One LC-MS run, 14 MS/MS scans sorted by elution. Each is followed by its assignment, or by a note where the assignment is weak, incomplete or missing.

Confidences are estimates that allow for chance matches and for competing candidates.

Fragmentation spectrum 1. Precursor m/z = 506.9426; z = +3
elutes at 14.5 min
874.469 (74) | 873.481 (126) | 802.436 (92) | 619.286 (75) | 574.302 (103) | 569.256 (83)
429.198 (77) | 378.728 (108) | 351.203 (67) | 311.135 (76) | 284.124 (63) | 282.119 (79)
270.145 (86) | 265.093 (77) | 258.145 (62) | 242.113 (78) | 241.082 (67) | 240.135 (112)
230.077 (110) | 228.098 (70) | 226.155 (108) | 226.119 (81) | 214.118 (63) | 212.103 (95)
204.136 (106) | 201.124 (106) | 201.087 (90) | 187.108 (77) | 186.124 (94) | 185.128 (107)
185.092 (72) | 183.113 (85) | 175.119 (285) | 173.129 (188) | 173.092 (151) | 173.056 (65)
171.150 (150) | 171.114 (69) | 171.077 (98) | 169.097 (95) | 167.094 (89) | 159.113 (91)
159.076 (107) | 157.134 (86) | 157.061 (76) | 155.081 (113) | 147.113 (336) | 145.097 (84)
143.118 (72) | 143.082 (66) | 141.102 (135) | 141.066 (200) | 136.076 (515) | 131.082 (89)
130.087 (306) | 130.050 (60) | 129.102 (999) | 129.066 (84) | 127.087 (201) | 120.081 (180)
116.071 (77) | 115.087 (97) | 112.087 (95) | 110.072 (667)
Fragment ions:
147.11  y1 +K
145.10  y3++ +AA
802.44  y8
873.48  y9 +A
201.12  b2 +IS
129.10  y1-H2O
130.09  y1-NH3
183.11  b2-H2O
270.15  b3-H2O
173.13  a2
Call: ISSATSVAADK(cam)AAAAK - 30%; or ISSATSVAAD(cam)KAAAAK - 5%; or anything else - 65%
The site of the modification is ambiguous.

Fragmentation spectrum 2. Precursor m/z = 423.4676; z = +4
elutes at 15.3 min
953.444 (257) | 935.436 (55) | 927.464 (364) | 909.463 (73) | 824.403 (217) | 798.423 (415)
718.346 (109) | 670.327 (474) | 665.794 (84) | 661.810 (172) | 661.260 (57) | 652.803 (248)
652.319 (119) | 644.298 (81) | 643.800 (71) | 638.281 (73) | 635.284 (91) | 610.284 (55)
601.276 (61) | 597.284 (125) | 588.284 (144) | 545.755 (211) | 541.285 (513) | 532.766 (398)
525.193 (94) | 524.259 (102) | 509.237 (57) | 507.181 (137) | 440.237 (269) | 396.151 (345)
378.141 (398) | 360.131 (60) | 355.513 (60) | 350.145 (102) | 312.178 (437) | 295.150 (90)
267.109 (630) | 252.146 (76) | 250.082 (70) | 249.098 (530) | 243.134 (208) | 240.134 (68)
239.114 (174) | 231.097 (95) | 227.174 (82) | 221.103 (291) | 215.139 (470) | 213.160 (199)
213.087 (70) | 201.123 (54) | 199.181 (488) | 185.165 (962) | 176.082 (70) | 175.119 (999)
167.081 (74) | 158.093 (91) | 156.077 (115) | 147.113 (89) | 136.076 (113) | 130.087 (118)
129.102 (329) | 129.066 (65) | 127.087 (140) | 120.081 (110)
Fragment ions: -
Call: not identified

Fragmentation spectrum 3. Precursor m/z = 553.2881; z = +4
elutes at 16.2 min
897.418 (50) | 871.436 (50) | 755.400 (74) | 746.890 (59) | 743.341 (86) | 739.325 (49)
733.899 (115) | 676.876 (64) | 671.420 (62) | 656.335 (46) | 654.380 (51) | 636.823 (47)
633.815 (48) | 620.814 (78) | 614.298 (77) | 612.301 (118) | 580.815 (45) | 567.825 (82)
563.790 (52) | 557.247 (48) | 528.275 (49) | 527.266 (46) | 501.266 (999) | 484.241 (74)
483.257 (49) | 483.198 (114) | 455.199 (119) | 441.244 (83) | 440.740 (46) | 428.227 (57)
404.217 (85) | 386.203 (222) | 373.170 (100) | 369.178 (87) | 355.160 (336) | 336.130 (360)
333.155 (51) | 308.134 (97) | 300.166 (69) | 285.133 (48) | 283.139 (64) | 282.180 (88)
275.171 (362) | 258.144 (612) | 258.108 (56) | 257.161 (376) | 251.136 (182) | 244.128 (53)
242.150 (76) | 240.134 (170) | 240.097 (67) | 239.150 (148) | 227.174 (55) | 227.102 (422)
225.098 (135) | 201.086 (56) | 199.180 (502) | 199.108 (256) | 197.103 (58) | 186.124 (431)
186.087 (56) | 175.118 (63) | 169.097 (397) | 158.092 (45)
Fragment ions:
275.17  y2 +QK
404.22  y3 +E
501.27  y4 +P
251.14  y4++
227.17  b2 +LI
755.40  b12++
257.16  y2-H2O
258.14  y2-NH3
386.20  y3-H2O
483.26  y4-H2O
484.24  y4-NH3
612.30  y5-H2O
580.82  b9-NH3++
746.89  b12-NH3++
199.18  a2
333.16  int FAN
355.16  int PEQ
Call: LIK(succ)NQKQSHFANAEPEQK - 30%; or LIKNQK(succ)QSHFANAEPEQK - 5%; or anything else - 65%
The site of the modification is ambiguous.

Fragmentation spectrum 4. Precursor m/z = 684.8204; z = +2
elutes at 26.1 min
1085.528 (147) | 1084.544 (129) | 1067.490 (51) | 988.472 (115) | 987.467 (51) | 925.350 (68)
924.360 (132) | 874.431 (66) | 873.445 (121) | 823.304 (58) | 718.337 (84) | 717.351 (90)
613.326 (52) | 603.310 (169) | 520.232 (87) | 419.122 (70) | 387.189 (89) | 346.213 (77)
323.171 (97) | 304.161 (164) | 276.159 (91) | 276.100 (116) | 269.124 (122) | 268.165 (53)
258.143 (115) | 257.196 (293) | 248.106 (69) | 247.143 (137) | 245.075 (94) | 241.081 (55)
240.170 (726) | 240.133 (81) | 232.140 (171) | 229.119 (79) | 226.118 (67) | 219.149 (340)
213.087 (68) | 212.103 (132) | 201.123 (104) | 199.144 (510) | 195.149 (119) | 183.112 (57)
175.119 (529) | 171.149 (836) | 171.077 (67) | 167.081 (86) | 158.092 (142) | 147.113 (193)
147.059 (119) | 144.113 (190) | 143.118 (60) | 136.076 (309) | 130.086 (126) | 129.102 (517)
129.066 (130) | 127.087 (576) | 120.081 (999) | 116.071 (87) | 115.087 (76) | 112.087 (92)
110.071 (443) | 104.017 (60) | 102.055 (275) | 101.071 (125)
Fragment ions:
147.11  y1 +K
276.16  y2 +E
924.36  y7
199.14  b2 +VV
346.21  b3 +F
129.10  y1-H2O
130.09  y1-NH3
258.14  y2-H2O
387.19  y3-H2O
171.15  a2
419.12  int C(pam)ED
102.06  immonium E
120.08  immonium F
Call: VVFVTC(pam)EDEEK - 70%; or anything else - 30%

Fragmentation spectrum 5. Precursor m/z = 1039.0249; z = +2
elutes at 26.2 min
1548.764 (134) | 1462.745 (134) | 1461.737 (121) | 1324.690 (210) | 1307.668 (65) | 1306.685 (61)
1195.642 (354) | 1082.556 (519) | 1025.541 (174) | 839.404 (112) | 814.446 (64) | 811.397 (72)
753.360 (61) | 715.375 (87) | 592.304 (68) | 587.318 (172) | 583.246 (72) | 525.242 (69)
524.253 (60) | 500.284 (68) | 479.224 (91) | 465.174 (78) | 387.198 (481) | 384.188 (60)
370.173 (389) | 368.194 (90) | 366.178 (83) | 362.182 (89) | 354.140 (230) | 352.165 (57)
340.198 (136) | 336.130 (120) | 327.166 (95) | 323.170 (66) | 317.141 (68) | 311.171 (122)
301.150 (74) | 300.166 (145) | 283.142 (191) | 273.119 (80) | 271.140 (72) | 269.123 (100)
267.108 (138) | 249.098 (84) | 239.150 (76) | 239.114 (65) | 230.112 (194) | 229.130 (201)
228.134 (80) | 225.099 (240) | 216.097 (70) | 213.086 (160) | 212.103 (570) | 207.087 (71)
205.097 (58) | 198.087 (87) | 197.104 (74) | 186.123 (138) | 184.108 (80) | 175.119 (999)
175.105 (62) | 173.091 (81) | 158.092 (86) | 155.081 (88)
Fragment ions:
175.12  y1 +R
387.20  y3 +PD
500.28  y4 +L
587.32  y5 +S
715.38  y6 +Q
814.45  y7 +V
1025.54  y9 +PN
1082.56  y10 +G
1195.64  y11 +L
1324.69  y12 +E
1461.74  y13 +H
1548.76  y14 +S
229.13  b2 +(carb)-GK
300.17  b3 +A
753.36  b7
158.09  y1-NH3
273.12  y2-NH3
370.17  y3-NH3
1306.69  y12-H2O
1307.67  y12-NH3
212.10  b2-NH3
283.14  b3-NH3
384.19  b4-NH3
155.08  int GP
173.09  int AT
197.10  int SH-CO
198.09  int QS-H2O
207.09  int SH-H2O
213.09  int PD
216.10  int QS
225.10  int SH
228.13  int VQ
230.11  int TQ
239.11  int HE-CO
249.10  int HE-H2O
267.11  int HE
269.12  int GPN
301.15  int ATQ
311.17  int PNV
336.13  int SHE-H2O
354.14  int SHE
368.19  int GPNV
1462.75  y13 M+1
Call: (carb)-GKATQSHELGPNVQSLPDR - 45%; or GK(carb)ATQSHELGPNVQSLPDR - 45%
The site of the modification is ambiguous.

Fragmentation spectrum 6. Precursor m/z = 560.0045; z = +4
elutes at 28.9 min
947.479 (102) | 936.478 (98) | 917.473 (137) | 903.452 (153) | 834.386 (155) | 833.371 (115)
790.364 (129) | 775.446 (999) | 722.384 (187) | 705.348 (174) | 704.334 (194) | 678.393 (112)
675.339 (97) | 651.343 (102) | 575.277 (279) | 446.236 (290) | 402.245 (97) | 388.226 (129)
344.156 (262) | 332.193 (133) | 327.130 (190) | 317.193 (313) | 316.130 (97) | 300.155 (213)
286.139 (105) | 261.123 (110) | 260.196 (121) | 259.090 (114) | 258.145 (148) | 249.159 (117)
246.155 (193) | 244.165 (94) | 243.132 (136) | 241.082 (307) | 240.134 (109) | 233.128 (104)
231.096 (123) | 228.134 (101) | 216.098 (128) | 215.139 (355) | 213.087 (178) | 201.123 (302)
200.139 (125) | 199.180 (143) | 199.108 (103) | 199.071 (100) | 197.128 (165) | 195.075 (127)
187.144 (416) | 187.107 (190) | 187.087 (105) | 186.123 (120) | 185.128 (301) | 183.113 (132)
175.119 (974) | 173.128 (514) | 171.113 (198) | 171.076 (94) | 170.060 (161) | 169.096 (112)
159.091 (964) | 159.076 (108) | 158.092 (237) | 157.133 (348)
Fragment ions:
175.12  y1 +R
246.16  y2 +A
317.19  y3 +A
446.24  y4 +E
575.28  y5 +E
833.37  y7 +EE
186.12  b1 +(cam)-K
158.09  y1-NH3
159.09  immonium W
Call: (cam)-KKETTEWEWEEEEEAAR - 35%; or K(cam)KETTEWEWEEEEEAAR - 30%; or anything else - 35%
The site of the modification is ambiguous.

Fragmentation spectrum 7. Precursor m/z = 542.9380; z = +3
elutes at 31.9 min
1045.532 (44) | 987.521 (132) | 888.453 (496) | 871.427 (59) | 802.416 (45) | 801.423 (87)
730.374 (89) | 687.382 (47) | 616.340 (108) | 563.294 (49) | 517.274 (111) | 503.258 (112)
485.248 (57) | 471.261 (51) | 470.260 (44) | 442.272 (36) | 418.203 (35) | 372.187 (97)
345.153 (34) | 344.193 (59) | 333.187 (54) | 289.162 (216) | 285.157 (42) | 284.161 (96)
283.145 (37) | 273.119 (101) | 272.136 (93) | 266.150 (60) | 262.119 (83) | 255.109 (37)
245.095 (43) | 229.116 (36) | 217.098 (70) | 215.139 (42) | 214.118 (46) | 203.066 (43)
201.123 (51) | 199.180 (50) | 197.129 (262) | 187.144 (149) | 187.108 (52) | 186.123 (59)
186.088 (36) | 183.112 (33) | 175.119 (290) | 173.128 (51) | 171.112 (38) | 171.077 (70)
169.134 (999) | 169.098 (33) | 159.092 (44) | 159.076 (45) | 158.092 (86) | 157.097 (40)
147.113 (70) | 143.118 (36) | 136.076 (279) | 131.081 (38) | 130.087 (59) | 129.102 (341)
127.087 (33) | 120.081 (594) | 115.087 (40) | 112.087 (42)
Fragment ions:
175.12  y1 +R
503.26  b4
687.38  b6 +AL
158.09  y1-NH3
272.14  y2-H2O
273.12  y2-NH3
485.25  b4-H2O
115.09  a1
112.09  immonium R-NH3
120.08  immonium F
Call: (carb)-VVNFALFPSTSMDR - 30%; or anything else - 70%

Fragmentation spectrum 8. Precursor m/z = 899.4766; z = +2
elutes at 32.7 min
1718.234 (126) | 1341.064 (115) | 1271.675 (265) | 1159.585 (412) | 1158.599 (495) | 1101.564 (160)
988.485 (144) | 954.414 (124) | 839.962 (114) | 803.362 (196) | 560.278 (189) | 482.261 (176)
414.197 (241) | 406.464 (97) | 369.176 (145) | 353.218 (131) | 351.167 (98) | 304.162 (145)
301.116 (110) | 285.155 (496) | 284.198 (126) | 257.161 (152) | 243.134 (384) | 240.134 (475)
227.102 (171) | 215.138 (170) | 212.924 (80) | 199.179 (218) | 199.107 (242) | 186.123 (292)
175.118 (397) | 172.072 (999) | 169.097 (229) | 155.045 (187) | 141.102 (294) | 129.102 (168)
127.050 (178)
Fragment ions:
175.12  y1 +R
304.16  y2 +E
560.28  y4 +QQ
803.36  y6 +NE
988.49  y7 +K(cam)
1101.56  y8 +L
1158.60  y9 +G
1271.68  y10 +L
172.07  b2 +GN
285.16  b3 +L
414.20  b4 +E
155.05  b2-NH3
257.16  a3
215.14  int LE-CO
243.13  int LE
284.20  int LLG
Call: GNLELLGLK(cam)NEQQER - 75%; or anything else - 25%

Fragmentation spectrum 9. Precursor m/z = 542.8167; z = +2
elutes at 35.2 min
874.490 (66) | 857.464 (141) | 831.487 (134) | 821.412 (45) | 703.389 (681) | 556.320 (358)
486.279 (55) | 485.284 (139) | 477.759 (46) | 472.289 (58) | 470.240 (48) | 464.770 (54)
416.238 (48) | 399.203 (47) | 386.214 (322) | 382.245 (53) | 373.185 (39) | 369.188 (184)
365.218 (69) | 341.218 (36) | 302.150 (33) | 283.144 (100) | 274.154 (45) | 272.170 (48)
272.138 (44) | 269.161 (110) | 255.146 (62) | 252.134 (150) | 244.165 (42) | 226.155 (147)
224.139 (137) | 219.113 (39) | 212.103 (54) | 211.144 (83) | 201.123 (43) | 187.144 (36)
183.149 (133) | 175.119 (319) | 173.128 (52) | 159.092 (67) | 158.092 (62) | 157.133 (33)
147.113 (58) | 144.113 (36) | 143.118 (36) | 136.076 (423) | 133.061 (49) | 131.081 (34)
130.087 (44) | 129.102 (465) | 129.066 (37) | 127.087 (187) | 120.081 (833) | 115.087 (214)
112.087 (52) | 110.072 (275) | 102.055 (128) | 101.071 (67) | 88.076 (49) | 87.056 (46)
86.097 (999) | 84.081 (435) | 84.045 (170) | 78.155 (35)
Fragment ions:
175.12  y1 +R
386.21  y3 +PN
485.28  y4 +V
556.32  y5 +A
703.39  y6 +F
874.49  y7 +K(carb)
486.28  y8++ +P
211.14  b2 +LP
382.25  b3 +K(carb)
158.09  y1-NH3
272.14  y2-NH3
369.19  y3-NH3
857.46  y7-NH3
477.76  y8-NH3++
365.22  b3-NH3
183.15  a2
212.10  int PN
219.11  int FA
269.16  int PK(carb)
86.10  immonium L/I
87.06  immonium N
112.09  immonium R-NH3
120.08  immonium F
Call: LPK(carb)FAVPNR - 85%; or anything else - 15%
Formula: C50H81N15O12
Theoretical neutral mass: 1083.6189 Da
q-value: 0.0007
Order not shown by the fragments: P7-N8

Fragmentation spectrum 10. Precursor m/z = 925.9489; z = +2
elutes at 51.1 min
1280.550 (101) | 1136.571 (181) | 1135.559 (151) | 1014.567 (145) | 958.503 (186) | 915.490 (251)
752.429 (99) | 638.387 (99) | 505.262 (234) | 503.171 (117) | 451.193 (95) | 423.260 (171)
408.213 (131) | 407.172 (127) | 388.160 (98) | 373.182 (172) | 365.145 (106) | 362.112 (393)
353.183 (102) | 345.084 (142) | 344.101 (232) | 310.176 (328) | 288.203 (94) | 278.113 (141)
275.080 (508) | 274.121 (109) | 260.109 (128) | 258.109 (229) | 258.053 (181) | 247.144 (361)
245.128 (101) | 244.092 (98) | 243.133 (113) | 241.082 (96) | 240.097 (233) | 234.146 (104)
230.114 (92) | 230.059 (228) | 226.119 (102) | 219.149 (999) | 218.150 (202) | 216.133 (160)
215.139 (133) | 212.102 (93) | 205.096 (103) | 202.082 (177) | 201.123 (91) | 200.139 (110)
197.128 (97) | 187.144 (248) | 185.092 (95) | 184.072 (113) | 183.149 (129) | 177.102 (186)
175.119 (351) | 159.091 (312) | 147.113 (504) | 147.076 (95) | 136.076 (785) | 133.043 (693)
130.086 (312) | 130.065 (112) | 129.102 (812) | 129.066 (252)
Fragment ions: -
Call: no peptide assigned

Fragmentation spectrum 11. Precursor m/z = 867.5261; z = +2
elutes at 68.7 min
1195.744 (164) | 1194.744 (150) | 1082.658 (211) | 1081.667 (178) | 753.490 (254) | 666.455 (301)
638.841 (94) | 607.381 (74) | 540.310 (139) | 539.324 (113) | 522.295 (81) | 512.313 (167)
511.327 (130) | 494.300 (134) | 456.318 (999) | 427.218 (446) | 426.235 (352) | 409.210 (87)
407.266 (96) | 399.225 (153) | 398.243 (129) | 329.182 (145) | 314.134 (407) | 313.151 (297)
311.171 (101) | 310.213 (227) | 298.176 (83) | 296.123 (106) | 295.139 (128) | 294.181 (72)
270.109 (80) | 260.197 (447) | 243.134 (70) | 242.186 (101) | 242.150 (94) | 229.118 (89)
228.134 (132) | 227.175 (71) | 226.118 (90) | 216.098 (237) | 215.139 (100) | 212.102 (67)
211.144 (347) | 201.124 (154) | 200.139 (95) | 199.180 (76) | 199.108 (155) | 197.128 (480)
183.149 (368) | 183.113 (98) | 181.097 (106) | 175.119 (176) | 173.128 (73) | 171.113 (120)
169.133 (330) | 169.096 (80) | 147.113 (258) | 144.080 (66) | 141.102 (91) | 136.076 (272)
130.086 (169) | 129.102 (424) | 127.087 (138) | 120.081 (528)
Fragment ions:
147.11  y1 +K
260.20  y2 +L
456.32  y4 +PV
666.46  y6 +PL
753.49  y7 +S
1081.67  y10 +SQI
1194.74  y11 +L
211.14  b2 +LP
427.22  b4 +TN(deam)
129.10  y1-H2O
130.09  y1-NH3
242.19  y2-H2O
294.18  b3-H2O
409.21  b4-H2O
522.30  b5-H2O
183.15  a2
399.23  a4
296.12  int PTN(deam)-H2O
298.18  int ISP
310.21  int LPV
311.17  int LSQ-H2O
314.13  int PTN(deam)
329.18  int LSQ
407.27  int PLPV
426.24  int QISP
1195.74  y11 M+1
Call: LPTN(deam)ILSQISPLPVLK - 95%
Formula: C81H140N18O23
Theoretical neutral mass: 1733.0339 Da
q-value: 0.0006
Order not shown by the fragments: L1-P2, T3-N4, S7-I9, P11-L12, P13-V14

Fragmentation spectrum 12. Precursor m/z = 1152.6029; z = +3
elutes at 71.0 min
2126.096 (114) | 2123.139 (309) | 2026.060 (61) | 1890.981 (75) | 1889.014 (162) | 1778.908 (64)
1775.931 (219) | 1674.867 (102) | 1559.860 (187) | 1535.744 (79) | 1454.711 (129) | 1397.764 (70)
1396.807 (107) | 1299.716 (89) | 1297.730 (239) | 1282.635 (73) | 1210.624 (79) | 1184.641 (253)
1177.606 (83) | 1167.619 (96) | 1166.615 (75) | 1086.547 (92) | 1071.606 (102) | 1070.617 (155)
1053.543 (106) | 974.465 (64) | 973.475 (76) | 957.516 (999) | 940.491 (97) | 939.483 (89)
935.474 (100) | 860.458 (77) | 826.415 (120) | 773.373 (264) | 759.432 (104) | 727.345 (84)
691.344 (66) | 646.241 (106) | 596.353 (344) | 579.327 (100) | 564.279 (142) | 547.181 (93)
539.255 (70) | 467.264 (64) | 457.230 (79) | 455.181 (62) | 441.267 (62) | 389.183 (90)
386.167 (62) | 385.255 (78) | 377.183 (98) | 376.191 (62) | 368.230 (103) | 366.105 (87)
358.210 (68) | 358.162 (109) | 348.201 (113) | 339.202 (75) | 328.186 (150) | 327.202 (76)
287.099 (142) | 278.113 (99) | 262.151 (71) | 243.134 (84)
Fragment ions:
385.26  y3 +PLR
596.35  y5 +PN
860.46  y7 +TY
957.52  y8 +P
1184.64  y10 +NL
1297.73  y11 +L
1396.81  y12 +V
1559.86  y13 +Y
1674.87  y14 +D
1775.93  y15 +T
1889.01  y16 +L
2026.06  y17 +H
2123.14  y18 +P
327.20  b3 +IVN
368.23  y3-NH3
579.33  y5-NH3
940.49  y8-NH3
1166.62  y10-H2O
1167.62  y10-NH3
1053.54  y18-NH3++
539.26  b6-NH3
243.13  int LE
278.11  int GGY
287.10  int NGD
348.20  int PHL
358.16  int LED
377.18  int GGYV
386.17  int VNGD
457.23  int VLED
564.28  int PHLTD
727.35  int PHLTDY
Call: IVNGDGGYVLEDVPHLTDYVLNLPTYPNPLR isolated at M+2 - 80%; or IVN(deam)GDGGYVLEDVPHLTDYVLNLPTYPNPLR isolated at M+1 - 20%
Deamidation and a 13C precursor both add about 1 Da.

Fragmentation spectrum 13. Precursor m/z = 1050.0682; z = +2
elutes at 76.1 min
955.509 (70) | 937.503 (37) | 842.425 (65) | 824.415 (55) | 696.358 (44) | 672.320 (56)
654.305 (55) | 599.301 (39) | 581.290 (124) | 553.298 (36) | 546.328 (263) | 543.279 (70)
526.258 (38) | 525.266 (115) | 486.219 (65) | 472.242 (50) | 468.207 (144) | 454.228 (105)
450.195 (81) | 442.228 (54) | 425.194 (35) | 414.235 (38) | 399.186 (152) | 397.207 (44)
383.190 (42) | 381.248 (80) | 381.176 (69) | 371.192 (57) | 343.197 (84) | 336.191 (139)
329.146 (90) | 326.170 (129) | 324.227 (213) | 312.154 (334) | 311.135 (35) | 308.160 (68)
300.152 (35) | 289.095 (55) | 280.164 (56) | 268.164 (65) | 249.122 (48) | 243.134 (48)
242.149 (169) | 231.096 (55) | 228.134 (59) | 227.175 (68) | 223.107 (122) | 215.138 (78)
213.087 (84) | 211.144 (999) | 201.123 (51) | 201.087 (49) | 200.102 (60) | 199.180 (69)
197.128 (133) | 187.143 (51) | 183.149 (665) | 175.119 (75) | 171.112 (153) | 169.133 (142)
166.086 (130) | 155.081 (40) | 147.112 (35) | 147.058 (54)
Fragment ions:
166.09  y1 +F
223.11  y2 +G
336.19  y3 +I
546.33  y5 +PL
231.10  b2 +ET
472.24  b4 +LQ
543.28  b5 +A
672.32  b6 +E
842.43  b8 +IG
955.51  b9 +L
213.09  b2-H2O
326.17  b3-H2O
454.23  b4-H2O
525.27  b5-H2O
654.31  b6-H2O
824.42  b8-H2O
937.50  b9-H2O
268.16  int GLP
311.14  int QAE-H2O
312.15  int PVD
324.23  int IPL
329.15  int QAE
343.20  int TLQ
371.19  int AEIG
381.25  int IGLP
399.19  int PVDS
414.24  int TLQA
442.23  int LQAE
486.22  int PVDSS
599.30  int PVDSSI
Call: ETLQAEIGLPVDSSIPLIGF - 99%
Formula: C96H155N21O31
Theoretical neutral mass: 2098.1198 Da
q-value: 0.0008
Order not shown by the fragments: E1-T2, L3-Q4, I7-G8, P10-I15, P16-L17

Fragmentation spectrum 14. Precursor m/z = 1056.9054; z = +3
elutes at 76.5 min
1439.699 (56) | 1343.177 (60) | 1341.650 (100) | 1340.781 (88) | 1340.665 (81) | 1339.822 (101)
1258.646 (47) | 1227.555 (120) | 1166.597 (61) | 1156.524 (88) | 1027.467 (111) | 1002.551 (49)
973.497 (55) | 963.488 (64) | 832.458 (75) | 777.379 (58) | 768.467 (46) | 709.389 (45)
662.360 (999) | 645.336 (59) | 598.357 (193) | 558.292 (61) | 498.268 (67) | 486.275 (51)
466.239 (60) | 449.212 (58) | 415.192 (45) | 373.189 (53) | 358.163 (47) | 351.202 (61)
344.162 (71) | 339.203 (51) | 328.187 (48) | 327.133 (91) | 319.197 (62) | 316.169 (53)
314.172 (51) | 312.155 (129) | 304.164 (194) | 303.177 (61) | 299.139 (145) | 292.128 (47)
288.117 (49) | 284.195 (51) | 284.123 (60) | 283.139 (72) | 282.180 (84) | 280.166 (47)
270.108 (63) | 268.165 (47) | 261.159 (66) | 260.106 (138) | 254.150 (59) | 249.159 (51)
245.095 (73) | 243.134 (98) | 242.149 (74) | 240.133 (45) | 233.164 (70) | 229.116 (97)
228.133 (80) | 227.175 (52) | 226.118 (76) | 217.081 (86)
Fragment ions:
319.20  y3 +ATK
662.36  y6 +PM(ox)V
832.46  y8 +GL
498.27  y9++ +Y
304.16  b3 +GVF
598.36  y6-CH4SO
645.34  y6-NH3
268.17  int GLP
283.14  int NPA
292.13  int AYG
314.17  int IEA
344.16  int PM(ox)V
558.29  int PAFIE
Call: GVFINPAFIEPFGLTLIEAAAYGLPM(ox)VATK isolated at M+2 - 30%; or anything else - 70%

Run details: The protein sample was treated with trypsin for digestion. Fragmentation by HCD.